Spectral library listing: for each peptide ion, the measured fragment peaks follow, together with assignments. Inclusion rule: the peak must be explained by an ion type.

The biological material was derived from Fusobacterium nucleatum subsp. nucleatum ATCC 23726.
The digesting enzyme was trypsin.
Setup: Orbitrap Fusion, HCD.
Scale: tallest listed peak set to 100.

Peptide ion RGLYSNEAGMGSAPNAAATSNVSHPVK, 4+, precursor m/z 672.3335
189.069 8 int GM
212.103 31 int PN
283.141 36 int APN
327.215 8 b3
343.235 43 y3
347.193 13 y10+++
354.178 21 int APNA
410.702 10 b7++
425.216 10 int PNAAA
462.283 14 y4-H2O
480.294 8 y4
490.278 31 b4
559.299 10 b5-H2O
567.327 16 y5
577.311 17 b5
663.358 13 a6
666.395 7 y6
687.862 7 y14-H2O++
688.359 7 y14-NH3++
691.354 62 b6
696.867 45 y14++
780.439 9 y7
792.402 35 a7
803.374 9 b7-NH3
820.397 93 b7
863.437 11 a8
867.470 25 y8
891.434 19 b8
920.457 26 a9
930.445 7 b9-H2O
931.433 14 b9-NH3
948.455 100 b9
968.518 44 y9
1039.555 57 y10
1110.590 40 y11
1181.629 20 y12
1295.673 11 y13
1392.725 28 y14
Reliability: confident

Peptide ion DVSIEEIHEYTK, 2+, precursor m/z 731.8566
129.102 75 y1-H2O
130.086 21 y1-NH3
136.076 39 Y immonium
147.113 40 y1
187.108 100 a2
215.103 41 b2
248.161 12 y2
284.124 34 b3-H2O
302.135 22 b3
380.194 11 int EIH
411.224 10 y3
430.173 8 int HEY
509.237 13 int EEIH
540.267 12 y4
677.326 28 y5
790.411 13 y6
919.454 12 y7
1030.483 12 y8-H2O
1048.496 27 y8
1248.611 11 y10
Reliability: confident